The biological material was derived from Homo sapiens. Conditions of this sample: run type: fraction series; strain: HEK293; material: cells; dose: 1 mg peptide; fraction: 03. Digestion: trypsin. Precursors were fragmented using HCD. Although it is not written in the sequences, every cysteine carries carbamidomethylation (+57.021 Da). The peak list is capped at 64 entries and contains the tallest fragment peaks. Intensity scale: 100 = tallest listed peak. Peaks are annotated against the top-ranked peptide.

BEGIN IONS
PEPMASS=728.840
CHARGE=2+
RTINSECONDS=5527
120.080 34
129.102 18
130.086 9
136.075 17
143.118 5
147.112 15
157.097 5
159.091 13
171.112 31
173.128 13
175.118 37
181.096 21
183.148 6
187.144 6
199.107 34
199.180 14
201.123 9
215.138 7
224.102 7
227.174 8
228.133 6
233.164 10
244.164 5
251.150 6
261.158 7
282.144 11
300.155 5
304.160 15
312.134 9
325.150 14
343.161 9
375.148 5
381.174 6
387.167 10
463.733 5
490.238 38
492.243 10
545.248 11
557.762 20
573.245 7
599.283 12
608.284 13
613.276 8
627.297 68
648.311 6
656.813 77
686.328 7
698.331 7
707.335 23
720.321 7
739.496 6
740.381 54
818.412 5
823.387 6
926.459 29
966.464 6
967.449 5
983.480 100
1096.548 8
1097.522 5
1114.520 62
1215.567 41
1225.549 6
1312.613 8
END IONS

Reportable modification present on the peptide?
Yes, the following: carbamylation on the N-terminus.

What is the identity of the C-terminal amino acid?
Arginine, symbol R.

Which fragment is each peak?
m/z 175.118: y1 +R
m/z 304.160: y2 +E
m/z 490.238: y3 +W
m/z 627.297: y4 +H
m/z 740.381: y5 +L
m/z 926.459: y6 +W
m/z 463.733: y6²⁺
m/z 983.480: y7 +G
m/z 492.243: y7²⁺
m/z 1114.520: y8 +M
m/z 557.762: y8²⁺
m/z 1215.567: y9 +T
m/z 608.284: y9²⁺
m/z 1312.613: y10 +P
m/z 656.813: y10²⁺
m/z 343.161: b3 +[+43.0058]-TPT
m/z 967.449: b8
m/z 599.283: y9-H2O²⁺
m/z 224.102: b2-H2O
m/z 325.150: b3-H2O
m/z 720.321: prec-NH3²⁺
m/z 171.112: int. PT-CO
m/z 181.096: int. PT-H2O
m/z 199.107: int. PT
m/z 251.150: int. LH
m/z 375.148: int. MGW
m/z 387.167: int. PTMG
m/z 573.245: int. PTMGW
m/z 686.328: int. PTMGWL
m/z 159.091: Imm-W

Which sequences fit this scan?
[+43.0058]-TPTMGWLHWER (0.99)